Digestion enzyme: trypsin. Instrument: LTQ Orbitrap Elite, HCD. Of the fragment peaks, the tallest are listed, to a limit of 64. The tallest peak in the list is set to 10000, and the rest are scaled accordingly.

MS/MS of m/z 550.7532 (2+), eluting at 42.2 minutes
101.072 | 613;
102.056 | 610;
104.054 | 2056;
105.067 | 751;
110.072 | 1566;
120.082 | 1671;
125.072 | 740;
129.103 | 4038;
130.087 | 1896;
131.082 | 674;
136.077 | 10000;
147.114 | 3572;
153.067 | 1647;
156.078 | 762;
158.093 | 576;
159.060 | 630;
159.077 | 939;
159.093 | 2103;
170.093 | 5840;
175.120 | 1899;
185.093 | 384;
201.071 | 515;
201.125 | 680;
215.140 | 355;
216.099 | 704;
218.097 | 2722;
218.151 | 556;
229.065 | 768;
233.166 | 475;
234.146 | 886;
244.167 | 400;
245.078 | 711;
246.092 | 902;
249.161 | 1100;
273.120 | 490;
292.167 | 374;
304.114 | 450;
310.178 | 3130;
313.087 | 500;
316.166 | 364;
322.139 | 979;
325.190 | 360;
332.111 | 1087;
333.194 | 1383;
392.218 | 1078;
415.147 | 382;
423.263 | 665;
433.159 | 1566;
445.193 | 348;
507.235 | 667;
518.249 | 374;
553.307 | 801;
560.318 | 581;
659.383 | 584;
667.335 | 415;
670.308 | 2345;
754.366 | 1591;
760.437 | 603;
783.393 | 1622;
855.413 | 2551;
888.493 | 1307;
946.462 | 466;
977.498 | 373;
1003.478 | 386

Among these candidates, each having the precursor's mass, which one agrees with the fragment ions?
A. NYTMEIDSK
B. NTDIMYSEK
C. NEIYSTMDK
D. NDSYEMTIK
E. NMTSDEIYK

E; NMTSDEIYK. Matching b and y ions: 2 for A, 2 for B, 1 for C, 1 for D and 7 for E.

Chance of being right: 99%
Marked peaks: imm E = 102.056; imm M = 104.054; y1-H2O = 129.103; y1-NH3 = 130.087; imm Y = 136.077; y1 = 147.114; a2 = 218.097; b2-NH3 = 229.065; b2 = 246.092; y2-H2O = 292.167; int TSD = 304.114; y2 = 310.178; int SDE = 332.111; y3 = 423.263; int TSDE = 433.159; int SDEI = 445.193; y5 = 667.335; y6 = 754.366; y7 = 855.413